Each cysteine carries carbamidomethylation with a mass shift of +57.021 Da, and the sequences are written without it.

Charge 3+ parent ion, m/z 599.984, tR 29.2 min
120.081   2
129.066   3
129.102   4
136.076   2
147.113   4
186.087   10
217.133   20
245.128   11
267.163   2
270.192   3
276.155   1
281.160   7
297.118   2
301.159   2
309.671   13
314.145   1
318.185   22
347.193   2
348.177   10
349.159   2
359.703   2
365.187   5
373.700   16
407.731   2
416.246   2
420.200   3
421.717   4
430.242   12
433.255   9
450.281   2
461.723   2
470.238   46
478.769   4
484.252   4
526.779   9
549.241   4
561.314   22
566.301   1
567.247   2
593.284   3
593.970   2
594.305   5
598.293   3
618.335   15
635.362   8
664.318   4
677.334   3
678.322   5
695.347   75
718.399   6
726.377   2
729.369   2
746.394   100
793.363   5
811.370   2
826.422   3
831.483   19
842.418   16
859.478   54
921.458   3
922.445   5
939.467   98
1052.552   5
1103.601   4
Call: RLYQGQLPFPNHAEK
Certainty: 99%
PTMs: none | Monoisotopic mass: 1796.9322 Da | Order taken from the database: R1-L2
Peak labels: b6 746.394, y8 939.467, y6 695.347, b7 859.478, y8 2+ 470.238, b4 561.314, b3 2+ 217.133, a7 831.483, b6 2+ 373.700, y7 842.418, b5 618.335, b5 2+ 309.671, b7 2+ 430.242, PF internal 245.128, QG internal 186.087, y6 2+ 348.177, b3 433.255, y9 2+ 526.779, b4 2+ 281.160, a6 718.399, y9 1052.552, y8-NH3 922.445, precursor-NH3 3+ 594.305, y6-NH3 678.322, b6-NH3 2+ 365.187, y4 484.252, b8 2+ 478.769, PFPNHA internal 664.318, PNHAE internal 549.241, y1-H2O 129.102, b9 1103.601, y1 147.113, PFPNH internal 593.284, y6-H2O 677.334, b14 2+ 826.422, PNHA internal 420.200, b2 270.192, y8-H2O 921.458, y5 598.293, b5-NH3 2+ 301.159, y3 347.193, imm. Y 136.076, b6-NH3 729.369, PNH internal 349.159, b12 2+ 726.377, imm. F 120.081, y8-NH3 2+ 461.723, y2 276.155, QGQ internal 314.145

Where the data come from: Sample details: run type: standard. MS/MS fragmentation: HCD. Material: synthetic peptides.